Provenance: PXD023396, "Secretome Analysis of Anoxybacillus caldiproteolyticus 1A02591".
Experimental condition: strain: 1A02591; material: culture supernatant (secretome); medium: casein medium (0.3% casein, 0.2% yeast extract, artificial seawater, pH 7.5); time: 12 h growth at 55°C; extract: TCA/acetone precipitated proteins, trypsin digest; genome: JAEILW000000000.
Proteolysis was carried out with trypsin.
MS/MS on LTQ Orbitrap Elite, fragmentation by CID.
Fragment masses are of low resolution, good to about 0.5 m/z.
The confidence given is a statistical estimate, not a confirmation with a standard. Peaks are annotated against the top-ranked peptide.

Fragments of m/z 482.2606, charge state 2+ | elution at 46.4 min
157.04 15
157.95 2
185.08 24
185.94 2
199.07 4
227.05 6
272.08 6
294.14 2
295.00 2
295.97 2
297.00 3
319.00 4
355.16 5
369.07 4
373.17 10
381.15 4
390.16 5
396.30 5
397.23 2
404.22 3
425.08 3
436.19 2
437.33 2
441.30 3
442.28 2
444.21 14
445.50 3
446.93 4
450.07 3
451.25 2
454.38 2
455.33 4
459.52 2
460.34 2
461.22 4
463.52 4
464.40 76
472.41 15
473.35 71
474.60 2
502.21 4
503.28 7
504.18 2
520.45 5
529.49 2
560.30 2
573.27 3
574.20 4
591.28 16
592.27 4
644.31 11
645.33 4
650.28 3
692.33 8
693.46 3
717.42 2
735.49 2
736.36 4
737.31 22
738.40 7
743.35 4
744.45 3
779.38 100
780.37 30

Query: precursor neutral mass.
962.507 Da, from (m/z − 1.00728) × 2.

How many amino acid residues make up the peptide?
Its length is 9 residues.

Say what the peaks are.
{"157.04": "a2", "185.08": "b2", "272.08": "b3", "373.17": "y3 or b4", "444.21": "y4", "473.35": "prec-H2O^2+", "502.21": "b5-H2O", "591.28": "y5 or b6", "692.33": "y6", "693.46": "y6 iso1", "779.38": "y7", "780.37": "y7 iso1"}

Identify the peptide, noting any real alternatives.
AISTFAPEK [99%]

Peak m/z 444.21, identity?
The peak at m/z 444.21 belongs to y4, i.e. the last 4 residues (APEK), charge 1+.

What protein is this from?
RNA-binding protein Hfq (hfq, A0A7V9Z9M2), residues 59 to 67.

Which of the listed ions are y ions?
y4, y6 and y7.